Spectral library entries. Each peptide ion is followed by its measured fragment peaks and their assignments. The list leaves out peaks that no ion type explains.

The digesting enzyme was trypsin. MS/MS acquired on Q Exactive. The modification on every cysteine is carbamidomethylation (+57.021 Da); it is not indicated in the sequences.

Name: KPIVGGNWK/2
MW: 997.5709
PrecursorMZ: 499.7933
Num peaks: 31
159.091 35 immonium W
208.144 6 b2-H2O
209.128 10 b2-NH3
211.143 27 b4-NH3++
226.154 17 b2
229.092 8 int(GGN)
310.211 7 int(PIV)
321.227 18 b3-H2O
328.161 7 int(VGGN)
333.189 18 y2
339.239 14 b3
415.171 3 int(GGNW)
430.207 3 y3-NH3
435.743 11 y8++
438.305 11 b4
447.233 8 y3
486.245 6 y4-H2O
490.787 7 precursor-H2O++
491.287 8 precursor-H2O++ M+1
504.255 10 y4
538.296 8 int(PIVGGN)
544.254 6 y5-NH3
561.276 52 y5
643.320 7 y6-NH3
649.366 6 b7-NH3
660.344 91 y6
666.391 10 b7
773.427 38 y7
852.474 10 b8
853.473 10 b8 M+1
870.480 100 y8
Probability correct: 0.99

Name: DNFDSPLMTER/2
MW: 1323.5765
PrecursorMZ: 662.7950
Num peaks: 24
158.092 6 y1-NH3
175.119 45 y1
183.148 5 int(PL-CO)
185.055 24 int(DS-H2O)
202.082 24 a2
203.065 8 int(DS)
211.143 7 int(PL)
212.066 20 b2-H2O
213.049 21 b2-NH3
230.076 96 b2
235.105 4 int(FD-CO)
263.100 6 int(FD)
304.162 5 y2
360.118 9 b3-NH3
373.700 6 y6++
377.146 7 b3
405.210 33 y3
475.142 7 b4-NH3
536.248 24 y4
649.336 8 y5
746.384 100 y6
833.415 98 y7
948.442 78 y8
1095.502 31 y9
Probability correct: 0.99